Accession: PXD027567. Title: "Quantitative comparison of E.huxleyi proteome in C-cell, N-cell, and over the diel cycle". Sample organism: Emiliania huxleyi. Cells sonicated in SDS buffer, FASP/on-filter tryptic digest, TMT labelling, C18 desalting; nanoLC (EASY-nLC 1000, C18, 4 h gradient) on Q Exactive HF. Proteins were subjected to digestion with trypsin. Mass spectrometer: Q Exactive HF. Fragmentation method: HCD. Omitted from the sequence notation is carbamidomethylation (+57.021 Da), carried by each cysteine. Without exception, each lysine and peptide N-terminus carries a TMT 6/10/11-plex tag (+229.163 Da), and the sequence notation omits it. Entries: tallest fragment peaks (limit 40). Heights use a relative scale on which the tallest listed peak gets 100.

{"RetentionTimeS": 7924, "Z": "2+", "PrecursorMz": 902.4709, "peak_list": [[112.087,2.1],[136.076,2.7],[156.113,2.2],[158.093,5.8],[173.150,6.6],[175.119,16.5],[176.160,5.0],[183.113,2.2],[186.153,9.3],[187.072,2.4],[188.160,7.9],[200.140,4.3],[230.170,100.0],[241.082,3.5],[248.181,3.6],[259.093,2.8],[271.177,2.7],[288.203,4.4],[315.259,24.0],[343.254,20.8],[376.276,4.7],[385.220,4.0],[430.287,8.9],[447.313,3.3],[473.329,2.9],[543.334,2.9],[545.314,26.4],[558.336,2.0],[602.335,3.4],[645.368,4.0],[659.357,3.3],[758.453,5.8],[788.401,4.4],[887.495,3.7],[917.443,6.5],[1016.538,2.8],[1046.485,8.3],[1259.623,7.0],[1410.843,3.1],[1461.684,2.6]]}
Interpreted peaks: 112.087 [Imm-R-NH3] | 158.093 [y1-NH3] | 175.119 [y1] | 187.072 [internal GE] | 230.170 [whole tag] | 241.082 [internal EE-H2O] | 259.093 [internal EE] | 271.177 [y2-NH3] | 288.203 [y2] | 315.259 [a1] | 343.254 [b1] | 385.220 [y3-NH3] | 430.287 [b2] | 545.314 [b3] | 558.336 [y5] | 602.335 [b4] | 645.368 [y6] | 659.357 [b5] | 758.453 [y7] | 788.401 [b6] | 887.495 [y8] | 917.443 [b7] | 1016.538 [y9] | 1046.485 [b8] | 1259.623 [y12] | 1461.684 [y14]
Candidates, best first:
1) ISDGGEEELSGVNLR [high, 99%]
Mods: only the fixed ones; Chemical formula: C72[13C]4H127N20[15N]O29; Mass error: +3.3 ppm; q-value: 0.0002; Protein: Stage V sporulation protein S (EMIHUDRAFT_370690, R1BYH0); Protein positions: 105-119; Organism: Emiliania huxleyi; Precursor neutral mass: 1802.927 Da